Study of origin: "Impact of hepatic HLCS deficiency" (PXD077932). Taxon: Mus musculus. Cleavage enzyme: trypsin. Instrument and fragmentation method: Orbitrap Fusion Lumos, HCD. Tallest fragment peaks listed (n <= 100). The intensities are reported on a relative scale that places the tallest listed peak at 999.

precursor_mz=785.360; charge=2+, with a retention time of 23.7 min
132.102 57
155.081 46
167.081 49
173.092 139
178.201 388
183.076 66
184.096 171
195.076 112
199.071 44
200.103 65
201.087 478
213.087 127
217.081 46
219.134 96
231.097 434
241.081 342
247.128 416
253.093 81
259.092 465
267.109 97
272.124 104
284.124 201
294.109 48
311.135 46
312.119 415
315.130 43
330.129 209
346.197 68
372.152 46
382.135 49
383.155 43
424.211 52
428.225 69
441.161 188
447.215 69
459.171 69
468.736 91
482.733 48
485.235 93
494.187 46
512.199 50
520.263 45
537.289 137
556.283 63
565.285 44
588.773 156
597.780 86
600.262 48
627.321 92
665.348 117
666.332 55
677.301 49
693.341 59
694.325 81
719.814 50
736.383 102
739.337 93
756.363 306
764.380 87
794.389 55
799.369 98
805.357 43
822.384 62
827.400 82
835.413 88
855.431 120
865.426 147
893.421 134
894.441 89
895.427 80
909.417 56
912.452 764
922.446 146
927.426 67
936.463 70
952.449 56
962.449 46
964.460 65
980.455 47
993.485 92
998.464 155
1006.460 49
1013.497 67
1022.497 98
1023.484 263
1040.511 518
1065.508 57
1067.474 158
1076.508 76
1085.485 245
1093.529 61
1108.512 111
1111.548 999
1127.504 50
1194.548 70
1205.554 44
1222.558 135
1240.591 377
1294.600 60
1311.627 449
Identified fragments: y1 at 132.102, int(EA-CO) at 173.092, int(EA-H2O) at 183.076, int(ES-H2O) at 199.071, int(AQ) at 200.103, int(EA) at 201.087, int(ES) at 217.081, y2 at 219.134, a2 at 231.097, b2-H2O at 241.081, int(DH) at 253.093, b2 at 259.092, int(HE) at 267.109, int(AEA) at 272.124, b3-H2O at 312.119, b3 at 330.129, int(DHE) at 382.135, int(GVRD) at 428.225, b4-H2O at 441.161, b4 at 459.171, y4 at 485.235, b5-H2O at 512.199, y10^2 at 556.283, y5 at 600.262, b13^2 at 719.814, y6-NH3 at 739.337, y6 at 756.363, y7 at 855.431, y8-H2O at 894.441, y8-NH3 at 895.427, y8 at 912.452, b9-H2O at 952.449, y9-H2O at 1022.497, y9-NH3 at 1023.484, y9 at 1040.511, b10-H2O at 1067.474, b10 at 1085.485, y10-H2O at 1093.529, y10 at 1111.548, y11 at 1240.591, y12-NH3 at 1294.600, y12 at 1311.627
First choice: EEAEAQGVRDHESL
Assignment confidence: high
Chemical formula: C63H100N20O27; Monoisotopic mass: 1568.7067 Da; Matched intensity: 62%; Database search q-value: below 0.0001; Organism: Mus musculus; Neutral mass: 1568.705 Da